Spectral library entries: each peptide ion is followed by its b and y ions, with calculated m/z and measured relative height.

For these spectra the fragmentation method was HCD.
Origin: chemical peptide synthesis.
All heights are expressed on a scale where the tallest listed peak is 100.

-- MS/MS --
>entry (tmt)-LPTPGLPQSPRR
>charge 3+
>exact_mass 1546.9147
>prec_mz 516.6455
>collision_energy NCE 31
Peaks
175.119;43 (y1)
343.254;100 (b1)
370.712;86 (y6++)
428.273;14 (y3)
504.291;29 (y9++)
541.355;29 (b3)
603.341;86 (y11++)
687.409;14 (b11++)
695.429;86 (b5)
740.416;43 (y6)
808.513;43 (b6)

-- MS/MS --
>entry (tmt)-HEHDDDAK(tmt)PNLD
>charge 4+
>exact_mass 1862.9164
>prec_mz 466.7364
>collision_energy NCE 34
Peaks
134.045;8 (y1)
247.129;5 (y2)
317.169;17 (b3++)
367.229;8 (b1)
374.682;22 (b4++)
432.196;18 (b5++)
458.225;6 (y4)
469.574;100 (b8+++)
489.709;52 (b6++)
496.272;16 (b2)
501.925;3 (b9+++)
525.228;18 (b7++)
539.939;12 (b10+++)
633.331;2 (b3)
703.857;7 (b8++)

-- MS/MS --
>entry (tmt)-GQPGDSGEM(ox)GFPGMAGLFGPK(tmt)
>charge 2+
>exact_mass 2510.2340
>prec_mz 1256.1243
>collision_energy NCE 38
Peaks
287.192;35 (b1)
376.276;31 (y1)
415.250;99 (b2)
473.328;72 (y2)
530.350;100 (y3)
569.324;8 (b4)
677.418;62 (y4)
684.351;77 (b5)
771.383;9 (b6)
790.502;12 (y5)
828.405;9 (b7)
847.524;29 (y6)
918.561;20 (y7)
957.448;23 (b8)
1049.602;8 (y8)
1106.623;5 (y9)
1161.504;4 (b10)
1203.676;56 (y10)
1308.573;6 (b11)
1350.744;4 (y11)
1407.766;5 (y12)

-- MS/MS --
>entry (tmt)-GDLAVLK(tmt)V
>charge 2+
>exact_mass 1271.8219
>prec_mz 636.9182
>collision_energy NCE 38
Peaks
287.192;8 (b1)
402.219;100 (b2)
475.344;41 (y2)
515.303;32 (b3)
578.379;63 (b7++)
586.340;67 (b4)
588.428;41 (y3)
685.408;72 (b5)
687.497;27 (y4)
758.534;20 (y5)
798.492;37 (b6)
871.618;24 (y6)

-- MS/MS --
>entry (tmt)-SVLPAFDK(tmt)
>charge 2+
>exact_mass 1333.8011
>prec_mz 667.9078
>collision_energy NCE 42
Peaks
317.202;92 (b1)
376.276;72 (y1)
403.734;1 (y5++)
416.271;100 (b2)
491.303;12 (y2)
529.355;42 (b3)
626.407;2 (b4)
638.371;11 (y3)
697.445;4 (b5)
709.408;6 (y4)
806.461;32 (y5)
844.513;1 (b6)
919.545;4 (y6)
959.540;2 (b7)

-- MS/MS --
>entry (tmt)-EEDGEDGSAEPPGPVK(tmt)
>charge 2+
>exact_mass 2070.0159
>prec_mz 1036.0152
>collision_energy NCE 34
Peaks
359.213;8 (b1)
376.276;23 (y1)
488.255;7 (b2)
572.397;13 (y3)
603.282;32 (b3)
629.418;16 (y4)
660.304;3 (b4)
726.471;22 (y5)
789.346;7 (b5)
823.524;100 (y6)
904.373;33 (b6)
952.567;3 (y7)
961.395;5 (b7)
1023.604;2 (y8)
1048.427;8 (b8)
1110.636;1 (y9)
1119.464;12 (b9)
1167.657;13 (y10)
1248.507;53 (b10)
1282.684;2 (y11)
1345.559;6 (b11)
1468.748;7 (y13)
1499.634;2 (b13)

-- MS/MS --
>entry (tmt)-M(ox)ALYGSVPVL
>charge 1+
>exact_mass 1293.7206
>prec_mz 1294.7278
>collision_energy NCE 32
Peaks
231.170;2 (y2)
328.223;24 (y3)
377.206;26 (b1)
427.292;4 (y4)
448.243;32 (b2)
561.327;58 (b3)
724.390;37 (b4)
781.412;25 (b5)
868.444;100 (b6)
967.512;54 (b7)
1064.565;1 (b8)
1163.633;4 (b9)

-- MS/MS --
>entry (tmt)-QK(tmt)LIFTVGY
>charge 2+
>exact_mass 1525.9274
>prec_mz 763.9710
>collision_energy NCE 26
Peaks
182.081;3 (y1)
239.103;4 (y2)
338.171;3 (y3)
358.229;3 (b1)
439.219;3 (y4)
471.331;26 (b4++)
544.865;41 (b5++)
586.287;3 (y5)
595.389;84 (b6++)
644.923;100 (b7++)
673.434;70 (b8++)
715.487;2 (b2)
828.571;5 (b3)
941.655;12 (b4)
1088.723;9 (b5)
1169.713;3 (y8)
1189.771;6 (b6)
1288.839;1 (b7)

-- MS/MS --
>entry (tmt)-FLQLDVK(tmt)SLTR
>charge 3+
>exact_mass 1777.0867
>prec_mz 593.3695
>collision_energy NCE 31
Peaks
175.119;18 (y1)
276.167;1 (y2)
377.239;6 (b1)
389.251;1 (y3)
417.274;1 (y5++)
466.808;100 (y6++)
476.283;2 (y4)
490.323;6 (b2)
524.322;4 (y7++)
580.864;3 (y8++)
618.381;8 (b3)
644.893;5 (y9++)
651.913;11 (b7++)
695.429;9 (b8++)
701.435;12 (y10++)
731.465;3 (b4)
751.971;11 (b9++)
802.495;21 (b10++)
846.492;47 (b5)
945.561;1 (b6)
1047.636;1 (y7)
1160.720;1 (y8)

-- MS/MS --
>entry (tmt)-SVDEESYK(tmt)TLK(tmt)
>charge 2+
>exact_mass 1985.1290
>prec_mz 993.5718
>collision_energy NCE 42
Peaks
317.202;77 (b1)
376.276;68 (y1)
416.271;18 (b2)
489.360;30 (y2)
531.298;100 (b3)
590.407;31 (y3)
599.384;6 (y6++)
660.340;25 (b4)
698.872;8 (b8++)
789.383;37 (b5)
876.415;32 (b6)
947.665;8 (y4)
1039.478;17 (b7)
1110.729;7 (y5)
1197.761;5 (y6)

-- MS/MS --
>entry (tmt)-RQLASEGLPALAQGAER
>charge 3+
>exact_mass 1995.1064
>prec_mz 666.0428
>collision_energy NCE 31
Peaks
175.119;10 (y1)
257.669;1 (b2++)
314.211;1 (b3++)
349.729;2 (b4++)
375.199;1 (y3)
386.271;1 (b1)
393.245;3 (b5++)
432.220;11 (y4)
456.749;67 (y9++)
457.766;19 (b6++)
486.277;45 (b7++)
513.291;2 (y10++)
542.819;87 (b8++)
560.279;13 (y5)
591.346;11 (b9++)
626.864;29 (b10++)
631.316;32 (y6)
683.406;17 (b11++)
698.451;1 (b4)
718.925;9 (b12++)
744.400;27 (y7)
782.954;5 (b13++)
811.465;2 (b14++)
815.437;21 (y8)
846.983;3 (b15++)
911.505;6 (b16++)
912.490;100 (y9)
971.547;19 (b7)
1025.574;2 (y10)
1082.595;7 (y11)
1084.631;46 (b8)
1252.721;2 (b10)
1298.670;1 (y13)